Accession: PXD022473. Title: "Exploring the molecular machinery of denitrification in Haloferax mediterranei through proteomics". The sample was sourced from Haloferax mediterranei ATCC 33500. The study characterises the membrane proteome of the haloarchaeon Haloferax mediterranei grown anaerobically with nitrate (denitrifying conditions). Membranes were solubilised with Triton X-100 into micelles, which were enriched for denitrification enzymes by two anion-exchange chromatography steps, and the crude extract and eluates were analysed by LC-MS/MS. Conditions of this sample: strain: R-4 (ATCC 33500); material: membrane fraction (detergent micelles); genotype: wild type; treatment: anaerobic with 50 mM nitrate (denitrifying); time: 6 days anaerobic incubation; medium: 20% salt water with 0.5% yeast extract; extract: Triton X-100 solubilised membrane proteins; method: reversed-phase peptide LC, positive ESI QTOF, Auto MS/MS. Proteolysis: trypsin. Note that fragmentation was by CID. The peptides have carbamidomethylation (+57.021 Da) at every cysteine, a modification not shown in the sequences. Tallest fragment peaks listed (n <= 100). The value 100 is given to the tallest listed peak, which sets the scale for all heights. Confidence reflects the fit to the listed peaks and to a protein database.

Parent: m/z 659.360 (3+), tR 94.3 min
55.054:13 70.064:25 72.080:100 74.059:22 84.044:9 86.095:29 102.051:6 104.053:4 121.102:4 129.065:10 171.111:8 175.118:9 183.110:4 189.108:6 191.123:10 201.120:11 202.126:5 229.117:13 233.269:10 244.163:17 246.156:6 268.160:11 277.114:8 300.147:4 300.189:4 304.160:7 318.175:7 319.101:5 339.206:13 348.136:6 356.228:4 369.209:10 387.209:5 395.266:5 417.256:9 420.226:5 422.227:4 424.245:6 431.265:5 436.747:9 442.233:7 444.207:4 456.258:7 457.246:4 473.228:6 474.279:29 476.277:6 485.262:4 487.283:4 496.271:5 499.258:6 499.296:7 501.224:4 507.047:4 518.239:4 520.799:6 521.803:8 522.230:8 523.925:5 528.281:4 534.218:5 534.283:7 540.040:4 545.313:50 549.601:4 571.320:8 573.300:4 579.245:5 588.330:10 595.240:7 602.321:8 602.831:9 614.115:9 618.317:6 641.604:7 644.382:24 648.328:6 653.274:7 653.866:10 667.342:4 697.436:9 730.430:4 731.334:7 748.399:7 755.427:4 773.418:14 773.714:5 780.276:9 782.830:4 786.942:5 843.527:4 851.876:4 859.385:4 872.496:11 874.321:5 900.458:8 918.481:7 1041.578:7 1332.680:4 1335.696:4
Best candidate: LGMFSVISTPAVEVAGK[+43.0058]AR, fairly high
Modifications: carbamylation on K17; Chemical formula: C87H146N24O26S; Monoisotopic mass: 1975.0561 Da; Intensity explained: 49%; Cleavages seen: 12 of 18; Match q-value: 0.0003; Species: Haloferax mediterranei; Measured neutral mass: 1975.058 Da
Fragment matches:
immonium P 70.06
immonium V 72.08
immonium T 74.06
immonium E-H2O 84.04
immonium L/I 86.10
immonium M 104.05
internal AG 129.07
b2 171.11
y1 175.12
internal VE 229.12
y2 246.16
internal SVI 300.19
internal TPAV 369.21
y3 417.26
y8++ 436.75
y4-NH3 457.25
y4 474.28
b5-H2O 518.24
y10++ 520.80
y5-NH3 528.28
y5 545.31
y11++ 571.32
y6 644.38
b7 748.40
y7-H2O 755.43
y7 773.42
y8 872.50
b9-H2O 918.48
b13 1332.68